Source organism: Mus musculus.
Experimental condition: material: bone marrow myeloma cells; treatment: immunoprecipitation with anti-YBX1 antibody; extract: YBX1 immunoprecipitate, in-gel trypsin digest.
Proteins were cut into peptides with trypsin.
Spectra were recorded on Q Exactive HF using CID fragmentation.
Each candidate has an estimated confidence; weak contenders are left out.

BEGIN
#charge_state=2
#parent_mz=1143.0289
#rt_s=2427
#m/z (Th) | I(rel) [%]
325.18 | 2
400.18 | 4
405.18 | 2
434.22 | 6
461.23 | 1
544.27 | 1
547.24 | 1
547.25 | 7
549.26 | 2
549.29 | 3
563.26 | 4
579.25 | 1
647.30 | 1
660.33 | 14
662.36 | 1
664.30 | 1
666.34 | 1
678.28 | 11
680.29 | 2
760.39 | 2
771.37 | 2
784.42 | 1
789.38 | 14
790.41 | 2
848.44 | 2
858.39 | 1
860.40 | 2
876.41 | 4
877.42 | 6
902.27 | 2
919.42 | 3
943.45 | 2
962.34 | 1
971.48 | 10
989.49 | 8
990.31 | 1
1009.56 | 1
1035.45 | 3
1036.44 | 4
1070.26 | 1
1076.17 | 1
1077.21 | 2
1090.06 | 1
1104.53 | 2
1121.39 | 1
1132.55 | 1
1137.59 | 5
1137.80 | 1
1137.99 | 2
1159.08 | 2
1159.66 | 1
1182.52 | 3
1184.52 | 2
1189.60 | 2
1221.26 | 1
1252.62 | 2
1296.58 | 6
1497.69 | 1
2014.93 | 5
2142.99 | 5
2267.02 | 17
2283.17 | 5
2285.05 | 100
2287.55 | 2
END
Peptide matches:
1. AAQEFLESLNFDEIDEC[+57.0215]VR [99%]
PTMs: carbamidomethylation on C17
Elemental formula: C98H149N25O36S
Precursor error: +5.0 ppm
Bonds covered: 13 of 18
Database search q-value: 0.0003
Protein: Unconventional myosin-X (Myo10, F8VQB6)
Protein positions: 936-954
Organism: Mus musculus
Measured neutral mass: 2284.043 Da
Ions assigned:
m/z 434.22: y3
m/z 563.26: y4
m/z 678.28: y5
m/z 1035.45: y8
m/z 1182.52: y9
m/z 1296.58: y10
m/z 943.45: y15(2+)
m/z 2014.93: y16
m/z 2142.99: y17
m/z 400.18: b4
m/z 547.25: b5
m/z 660.33: b6
m/z 789.38: b7
m/z 876.41: b8
m/z 989.49: b9
m/z 771.37: b7-H2O
m/z 858.39: b8-H2O
m/z 971.48: b9-H2O
m/z 2285.05: p
m/z 405.18: internal QEF